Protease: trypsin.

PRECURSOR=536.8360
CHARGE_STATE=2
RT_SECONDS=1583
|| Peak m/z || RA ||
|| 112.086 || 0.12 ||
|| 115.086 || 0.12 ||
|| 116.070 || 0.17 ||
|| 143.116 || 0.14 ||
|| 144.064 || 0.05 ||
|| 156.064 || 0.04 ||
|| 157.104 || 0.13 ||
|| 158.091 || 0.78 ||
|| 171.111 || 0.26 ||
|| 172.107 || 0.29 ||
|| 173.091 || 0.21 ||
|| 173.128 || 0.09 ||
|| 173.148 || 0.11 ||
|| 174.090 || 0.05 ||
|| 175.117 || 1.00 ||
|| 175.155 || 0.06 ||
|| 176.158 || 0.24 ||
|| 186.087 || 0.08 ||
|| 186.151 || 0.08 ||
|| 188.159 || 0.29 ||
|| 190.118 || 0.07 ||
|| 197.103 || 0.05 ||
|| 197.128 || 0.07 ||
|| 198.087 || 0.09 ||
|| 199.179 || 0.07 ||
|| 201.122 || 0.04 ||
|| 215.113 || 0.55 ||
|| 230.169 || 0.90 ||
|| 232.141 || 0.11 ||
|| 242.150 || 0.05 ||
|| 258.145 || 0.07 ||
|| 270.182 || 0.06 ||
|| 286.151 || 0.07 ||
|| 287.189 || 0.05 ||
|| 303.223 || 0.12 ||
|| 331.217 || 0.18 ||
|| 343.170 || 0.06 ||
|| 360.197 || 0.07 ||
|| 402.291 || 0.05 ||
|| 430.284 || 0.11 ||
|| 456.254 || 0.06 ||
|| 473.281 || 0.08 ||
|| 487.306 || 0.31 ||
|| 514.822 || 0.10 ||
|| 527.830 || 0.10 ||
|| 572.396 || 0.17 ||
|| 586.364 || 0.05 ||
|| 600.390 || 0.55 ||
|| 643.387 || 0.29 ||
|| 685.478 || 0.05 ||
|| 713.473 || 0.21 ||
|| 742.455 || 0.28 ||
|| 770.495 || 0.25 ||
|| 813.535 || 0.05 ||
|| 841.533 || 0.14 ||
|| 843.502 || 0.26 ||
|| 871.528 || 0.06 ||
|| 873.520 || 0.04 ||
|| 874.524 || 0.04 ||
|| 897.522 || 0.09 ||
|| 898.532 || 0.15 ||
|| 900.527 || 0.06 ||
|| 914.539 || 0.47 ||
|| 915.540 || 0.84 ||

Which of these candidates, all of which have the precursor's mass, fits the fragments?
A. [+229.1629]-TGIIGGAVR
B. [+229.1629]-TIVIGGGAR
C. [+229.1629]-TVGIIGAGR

Answer: C
How many b and y ions match? 3 for A, 6 for B and 14 for C.

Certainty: very strong
Peak assignments: y1 175.117 | whole tag 230.169 | y1-NH3 158.091 | b4 600.390 | y2-NH3 215.113 | b3 487.306 | y7 643.387 | y8 742.455 | internal-GI 171.111 | b6 770.495 | b5 713.473 | b1 331.217 | a4 572.396 | internal-GI-CO 143.116 | b7 841.533 | a1 303.223 | imm R-NH3 112.086 | y2 232.141 | b2 430.284 | precursor-H2O^2+ 527.830 | y5 473.281 | internal-GAG 186.087 | y3-NH3 286.151 | y4 360.197 | internal-VGI 270.182 | y5-NH3 456.254 | y4-NH3 343.170 | y6 586.364 | a5 685.478 | internal-IGA 242.150 | a7 813.535 | a2 402.291